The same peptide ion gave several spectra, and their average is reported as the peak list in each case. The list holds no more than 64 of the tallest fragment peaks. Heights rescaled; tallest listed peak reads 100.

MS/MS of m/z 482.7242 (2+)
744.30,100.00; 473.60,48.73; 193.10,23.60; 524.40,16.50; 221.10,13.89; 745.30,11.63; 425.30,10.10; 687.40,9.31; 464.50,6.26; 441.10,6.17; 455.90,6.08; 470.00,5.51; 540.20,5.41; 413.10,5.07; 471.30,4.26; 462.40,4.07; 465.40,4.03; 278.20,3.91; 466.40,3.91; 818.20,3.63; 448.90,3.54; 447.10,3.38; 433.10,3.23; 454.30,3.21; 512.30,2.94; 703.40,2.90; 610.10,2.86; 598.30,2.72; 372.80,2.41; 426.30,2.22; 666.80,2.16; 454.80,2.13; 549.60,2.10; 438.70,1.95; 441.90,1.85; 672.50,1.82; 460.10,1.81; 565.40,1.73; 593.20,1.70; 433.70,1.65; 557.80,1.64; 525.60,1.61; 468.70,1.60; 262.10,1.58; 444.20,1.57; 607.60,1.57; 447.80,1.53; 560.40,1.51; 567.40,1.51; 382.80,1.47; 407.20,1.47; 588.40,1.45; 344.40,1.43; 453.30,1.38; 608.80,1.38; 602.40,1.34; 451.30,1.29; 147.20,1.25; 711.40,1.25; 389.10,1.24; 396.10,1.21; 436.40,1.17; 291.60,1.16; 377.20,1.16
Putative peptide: GYGYVYDK (99%)
Matched intensity: 72% | Bonds covered: 7 of 7 | Protein match: Delta(7)-sterol 5(6)-desaturase erg32 (erg32, O13666)
Explained peaks: 193.10 [a2], 221.10 [b2], 278.20 [b3], 372.80 [y6²⁺], 425.30 [y3], 426.30 [y3 M+1], 441.10 [b4], 454.30 [y7²⁺], 473.60 [precursor-H2O²⁺], 512.30 [a5], 524.40 [y4], 525.60 [y4 M+1], 540.20 [b5], 687.40 [y5], 703.40 [b6], 744.30 [y6], 745.30 [y6 M+1], 818.20 [b7]

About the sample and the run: The biological material was derived from Schizosaccharomyces pombe. Fragmentation was carried out by CID. Low-resolution MS/MS; allow 0.5 m/z on fragment masses.